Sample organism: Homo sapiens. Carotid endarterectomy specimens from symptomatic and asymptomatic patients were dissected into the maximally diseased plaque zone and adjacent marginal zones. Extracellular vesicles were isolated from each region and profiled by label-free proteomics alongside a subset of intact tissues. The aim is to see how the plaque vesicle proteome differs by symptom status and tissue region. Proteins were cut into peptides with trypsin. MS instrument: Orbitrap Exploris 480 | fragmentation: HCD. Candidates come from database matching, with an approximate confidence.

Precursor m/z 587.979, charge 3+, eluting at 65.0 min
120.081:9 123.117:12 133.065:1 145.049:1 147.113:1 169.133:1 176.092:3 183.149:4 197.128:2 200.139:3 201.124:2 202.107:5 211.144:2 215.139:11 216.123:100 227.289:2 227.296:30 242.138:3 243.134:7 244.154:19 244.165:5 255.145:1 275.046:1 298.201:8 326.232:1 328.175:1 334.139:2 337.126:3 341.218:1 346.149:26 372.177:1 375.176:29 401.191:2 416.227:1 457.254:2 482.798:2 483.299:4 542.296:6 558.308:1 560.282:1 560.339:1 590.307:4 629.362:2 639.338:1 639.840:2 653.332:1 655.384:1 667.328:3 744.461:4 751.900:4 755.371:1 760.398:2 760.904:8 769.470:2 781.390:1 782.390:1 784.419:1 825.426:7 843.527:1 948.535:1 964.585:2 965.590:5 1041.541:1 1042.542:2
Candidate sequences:
#1 LEELVHFLQVM(ox)YPK (good, 90%)
Mods: oxidation on M11
Molecular formula: C83H128N18O22S
Backbone bonds with an ion: 8 of 13
Observed mass: 1760.915 Da
What each peak is: 147.113 y1+ | 244.165 y2+ | 653.332 y5+ | 781.390 y6+ | 1041.541 y8+ | 639.338 y10++ | 760.398 y12++ | 243.134 b2+ | 372.177 b3+ | 215.139 a2+ | 120.081 imm(F) | 639.840 y10++ isotope